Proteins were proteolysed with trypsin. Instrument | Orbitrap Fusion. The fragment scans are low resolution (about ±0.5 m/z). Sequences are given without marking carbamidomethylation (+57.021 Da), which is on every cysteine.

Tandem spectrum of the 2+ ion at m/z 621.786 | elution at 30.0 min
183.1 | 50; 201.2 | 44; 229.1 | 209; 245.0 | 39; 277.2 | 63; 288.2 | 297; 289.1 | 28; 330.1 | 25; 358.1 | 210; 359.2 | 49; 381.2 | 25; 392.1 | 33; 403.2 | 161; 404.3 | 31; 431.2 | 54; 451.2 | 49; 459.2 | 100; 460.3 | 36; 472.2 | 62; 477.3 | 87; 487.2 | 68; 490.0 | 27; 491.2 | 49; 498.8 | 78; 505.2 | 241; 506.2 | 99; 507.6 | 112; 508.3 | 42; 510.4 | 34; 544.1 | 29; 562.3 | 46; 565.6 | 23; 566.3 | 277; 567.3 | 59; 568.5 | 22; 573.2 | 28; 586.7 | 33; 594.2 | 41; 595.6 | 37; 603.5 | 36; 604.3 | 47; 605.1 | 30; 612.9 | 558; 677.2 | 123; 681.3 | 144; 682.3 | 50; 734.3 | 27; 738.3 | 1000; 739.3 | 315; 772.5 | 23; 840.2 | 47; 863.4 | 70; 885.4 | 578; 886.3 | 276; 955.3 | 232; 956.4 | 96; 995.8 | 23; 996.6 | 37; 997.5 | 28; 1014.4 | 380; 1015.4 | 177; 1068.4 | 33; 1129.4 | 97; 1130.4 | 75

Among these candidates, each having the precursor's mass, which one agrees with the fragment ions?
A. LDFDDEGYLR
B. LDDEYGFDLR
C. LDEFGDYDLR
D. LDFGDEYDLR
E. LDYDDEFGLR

C fits best.

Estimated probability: 99%
Assignments: 288.2 is y(2); 403.2 is y(3); 566.3 is y(4); 681.3 is y(5); 738.3 is y(6); 885.4 is y(7); 1014.4 is y(8); 507.6 is y(8)^2+; 1129.4 is y(9); 229.1 is b(2); 358.1 is b(3); 505.2 is b(4); 562.3 is b(5); 677.2 is b(6); 840.2 is b(7); 955.3 is b(8); 1068.4 is b(9); 487.2 is b(4)-18; 544.1 is b(5)-18; 201.2 is a(2); 330.1 is a(3); 477.3 is a(4); 612.9 is precursor-18^2+; 359.2 is b(3) isotope; 404.3 is y(3) isotope; 506.2 is b(4) isotope; 567.3 is y(4) isotope; 682.3 is y(5) isotope; 739.3 is y(6) isotope; 886.3 is y(7) isotope; 956.4 is b(8) isotope; 1015.4 is y(8) isotope; 1130.4 is y(9) isotope